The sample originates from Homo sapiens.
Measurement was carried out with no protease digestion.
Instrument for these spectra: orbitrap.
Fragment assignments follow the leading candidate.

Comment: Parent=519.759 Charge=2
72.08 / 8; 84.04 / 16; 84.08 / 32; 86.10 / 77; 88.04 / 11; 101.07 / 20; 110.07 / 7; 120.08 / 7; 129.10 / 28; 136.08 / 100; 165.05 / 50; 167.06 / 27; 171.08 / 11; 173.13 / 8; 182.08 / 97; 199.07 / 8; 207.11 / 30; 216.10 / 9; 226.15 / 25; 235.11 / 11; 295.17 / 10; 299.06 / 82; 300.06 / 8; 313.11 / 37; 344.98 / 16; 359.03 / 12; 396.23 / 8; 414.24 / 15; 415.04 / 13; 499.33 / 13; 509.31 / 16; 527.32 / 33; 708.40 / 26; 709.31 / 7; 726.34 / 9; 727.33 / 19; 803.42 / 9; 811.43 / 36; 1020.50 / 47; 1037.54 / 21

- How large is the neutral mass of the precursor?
  The calculation (m/z − 1.00728) × 2 returns 1037.503 Da.

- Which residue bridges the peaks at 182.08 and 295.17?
  For a gap of 113.09, the match is leucine or isoleucine (L/I), with residue mass 113.08.

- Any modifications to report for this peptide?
  No reportable modification.

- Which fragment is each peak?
  84.04 imm Q-NH3; 84.08 imm K-NH3; 86.10 imm L/I; 88.04 imm D; 101.07 a1; 136.08 imm Y; 182.08 y1; 199.07 b2-NH3; 216.10 b2; 226.15 internal PK; 295.17 y2; 313.11 b3-H2O; 414.24 internal PKTS; 527.32 internal PKTSL; 708.40 y6; 726.34 b7-H2O; 727.33 b7-NH3

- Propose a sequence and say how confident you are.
  * QSDPKTSLY - 99%

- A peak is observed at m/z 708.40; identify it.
  The signal at m/z 708.40 corresponds to y6, namely the last 6 residues (PKTSLY), charge 1+.